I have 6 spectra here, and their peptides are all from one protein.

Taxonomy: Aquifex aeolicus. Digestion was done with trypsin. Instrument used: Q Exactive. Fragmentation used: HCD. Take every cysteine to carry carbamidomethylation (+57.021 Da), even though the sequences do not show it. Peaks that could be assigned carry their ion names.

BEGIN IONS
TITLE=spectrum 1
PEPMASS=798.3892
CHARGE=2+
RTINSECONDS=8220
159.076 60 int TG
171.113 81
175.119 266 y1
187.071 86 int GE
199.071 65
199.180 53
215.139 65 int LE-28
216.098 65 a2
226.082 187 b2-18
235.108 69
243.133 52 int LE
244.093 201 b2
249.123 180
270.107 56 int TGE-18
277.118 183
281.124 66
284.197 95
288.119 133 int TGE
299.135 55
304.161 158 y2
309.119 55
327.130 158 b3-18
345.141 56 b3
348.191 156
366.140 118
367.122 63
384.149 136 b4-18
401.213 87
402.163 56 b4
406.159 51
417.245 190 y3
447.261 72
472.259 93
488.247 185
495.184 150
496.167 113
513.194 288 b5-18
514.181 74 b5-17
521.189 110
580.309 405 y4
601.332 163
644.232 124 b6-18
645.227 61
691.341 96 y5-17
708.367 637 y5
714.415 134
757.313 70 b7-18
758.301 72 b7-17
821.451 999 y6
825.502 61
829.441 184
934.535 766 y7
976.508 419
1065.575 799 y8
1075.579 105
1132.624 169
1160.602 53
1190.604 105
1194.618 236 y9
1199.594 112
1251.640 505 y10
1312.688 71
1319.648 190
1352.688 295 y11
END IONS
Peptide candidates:
  ENTGEMLLQYLER: 0.99

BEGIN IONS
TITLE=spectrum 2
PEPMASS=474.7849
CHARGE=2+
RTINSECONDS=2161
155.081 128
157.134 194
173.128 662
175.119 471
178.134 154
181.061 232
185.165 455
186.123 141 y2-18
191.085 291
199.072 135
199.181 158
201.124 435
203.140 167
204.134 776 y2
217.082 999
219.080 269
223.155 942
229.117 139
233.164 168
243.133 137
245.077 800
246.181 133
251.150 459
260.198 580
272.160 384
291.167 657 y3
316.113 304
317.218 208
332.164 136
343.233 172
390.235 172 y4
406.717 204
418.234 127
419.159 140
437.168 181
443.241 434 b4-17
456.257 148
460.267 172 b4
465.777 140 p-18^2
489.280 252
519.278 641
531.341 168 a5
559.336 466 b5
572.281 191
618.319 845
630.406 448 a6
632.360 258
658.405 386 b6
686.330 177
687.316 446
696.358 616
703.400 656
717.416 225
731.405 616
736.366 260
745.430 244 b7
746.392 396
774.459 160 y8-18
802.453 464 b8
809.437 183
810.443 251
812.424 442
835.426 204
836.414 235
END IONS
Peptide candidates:
  RFGVVVSGK: 0.99

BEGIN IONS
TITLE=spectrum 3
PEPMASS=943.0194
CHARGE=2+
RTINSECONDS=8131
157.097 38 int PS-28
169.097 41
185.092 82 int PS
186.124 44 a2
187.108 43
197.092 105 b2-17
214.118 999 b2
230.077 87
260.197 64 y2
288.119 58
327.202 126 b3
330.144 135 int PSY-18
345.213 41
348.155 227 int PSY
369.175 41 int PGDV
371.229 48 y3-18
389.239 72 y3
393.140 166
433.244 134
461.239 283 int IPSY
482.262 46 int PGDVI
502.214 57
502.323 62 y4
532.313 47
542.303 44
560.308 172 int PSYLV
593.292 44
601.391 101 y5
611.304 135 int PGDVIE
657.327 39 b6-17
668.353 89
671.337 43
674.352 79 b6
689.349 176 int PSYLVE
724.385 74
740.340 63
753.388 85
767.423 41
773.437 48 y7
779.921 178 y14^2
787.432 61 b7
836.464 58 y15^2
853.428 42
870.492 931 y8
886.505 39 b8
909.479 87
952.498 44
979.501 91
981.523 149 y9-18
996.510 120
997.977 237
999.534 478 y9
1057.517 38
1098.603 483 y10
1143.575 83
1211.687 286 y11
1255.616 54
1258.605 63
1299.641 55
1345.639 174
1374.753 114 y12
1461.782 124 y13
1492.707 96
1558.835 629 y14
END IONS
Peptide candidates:
  VNIPSYLVEPGDVIEIK: 0.99
Likely also present: DVSEAIFAPPNCTAVFEPDVPHMGVK/3 at m/z 943.12, with 502.21 (b5) | 668.35 (y6) | 767.42 (y7) | 979.50 (y9) | 1255.62 (y11)

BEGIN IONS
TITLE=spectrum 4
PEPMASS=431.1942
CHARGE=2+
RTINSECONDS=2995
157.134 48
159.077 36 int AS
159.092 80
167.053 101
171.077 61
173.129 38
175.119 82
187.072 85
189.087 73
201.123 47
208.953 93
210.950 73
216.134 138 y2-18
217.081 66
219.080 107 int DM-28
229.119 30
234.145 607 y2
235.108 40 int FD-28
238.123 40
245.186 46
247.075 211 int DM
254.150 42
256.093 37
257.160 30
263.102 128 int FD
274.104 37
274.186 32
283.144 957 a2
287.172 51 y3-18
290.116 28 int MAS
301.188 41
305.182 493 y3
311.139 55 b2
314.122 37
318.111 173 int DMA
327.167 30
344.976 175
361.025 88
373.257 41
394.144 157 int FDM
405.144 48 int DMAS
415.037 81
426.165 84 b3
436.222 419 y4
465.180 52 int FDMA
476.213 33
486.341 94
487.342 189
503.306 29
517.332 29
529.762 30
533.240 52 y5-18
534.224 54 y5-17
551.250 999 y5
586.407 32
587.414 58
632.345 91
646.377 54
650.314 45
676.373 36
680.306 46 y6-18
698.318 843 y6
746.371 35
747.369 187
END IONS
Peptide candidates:
  YFDMASK: 0.99

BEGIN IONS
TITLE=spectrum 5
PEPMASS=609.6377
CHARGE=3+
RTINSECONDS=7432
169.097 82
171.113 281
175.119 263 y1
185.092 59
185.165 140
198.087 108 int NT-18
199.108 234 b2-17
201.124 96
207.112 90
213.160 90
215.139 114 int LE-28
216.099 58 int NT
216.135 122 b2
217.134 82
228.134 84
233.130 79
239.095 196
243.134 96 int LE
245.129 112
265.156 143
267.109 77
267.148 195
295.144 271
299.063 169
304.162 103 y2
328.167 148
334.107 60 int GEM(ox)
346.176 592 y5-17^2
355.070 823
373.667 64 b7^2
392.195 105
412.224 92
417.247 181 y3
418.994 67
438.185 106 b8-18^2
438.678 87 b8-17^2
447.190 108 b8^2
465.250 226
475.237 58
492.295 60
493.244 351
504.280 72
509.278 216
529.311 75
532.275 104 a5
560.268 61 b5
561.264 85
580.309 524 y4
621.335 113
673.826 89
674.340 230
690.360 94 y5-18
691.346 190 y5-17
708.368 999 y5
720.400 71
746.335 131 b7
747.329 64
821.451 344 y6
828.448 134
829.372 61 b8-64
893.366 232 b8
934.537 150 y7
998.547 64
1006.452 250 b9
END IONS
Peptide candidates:
  SKENTGEM(ox)LLQYLER: 0.99

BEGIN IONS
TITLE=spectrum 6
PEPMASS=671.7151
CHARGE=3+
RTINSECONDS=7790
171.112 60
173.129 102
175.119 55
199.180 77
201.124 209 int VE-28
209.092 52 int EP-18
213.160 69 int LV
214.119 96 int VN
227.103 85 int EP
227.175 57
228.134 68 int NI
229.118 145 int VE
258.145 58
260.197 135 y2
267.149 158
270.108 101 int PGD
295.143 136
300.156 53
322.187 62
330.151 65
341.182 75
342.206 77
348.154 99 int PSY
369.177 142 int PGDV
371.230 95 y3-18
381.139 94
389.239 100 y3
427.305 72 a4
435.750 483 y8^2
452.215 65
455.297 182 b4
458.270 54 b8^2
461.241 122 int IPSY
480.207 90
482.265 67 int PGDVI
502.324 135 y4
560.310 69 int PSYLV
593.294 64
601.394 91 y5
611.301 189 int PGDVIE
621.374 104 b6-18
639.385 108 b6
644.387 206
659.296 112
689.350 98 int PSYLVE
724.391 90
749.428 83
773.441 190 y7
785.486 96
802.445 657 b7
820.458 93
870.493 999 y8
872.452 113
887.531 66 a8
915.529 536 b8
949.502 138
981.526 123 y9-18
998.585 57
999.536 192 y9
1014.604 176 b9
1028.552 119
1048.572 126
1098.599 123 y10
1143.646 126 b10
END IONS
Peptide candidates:
  KVNIPSYLVEPGDVIEIK: 0.99

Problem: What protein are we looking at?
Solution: Small ribosomal subunit protein uS4 (rpsD, O66484).

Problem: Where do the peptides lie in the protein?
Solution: RFGVVVSGK (14-22), YFDMASK (77-83), SKENTGEMLLQYLER (84-98), ENTGEMLLQYLER (86-98), KVNIPSYLVEPGDVIEIK (131-148), VNIPSYLVEPGDVIEIK (132-148).

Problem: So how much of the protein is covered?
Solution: Coverage: 49 of 211 residues, 23%.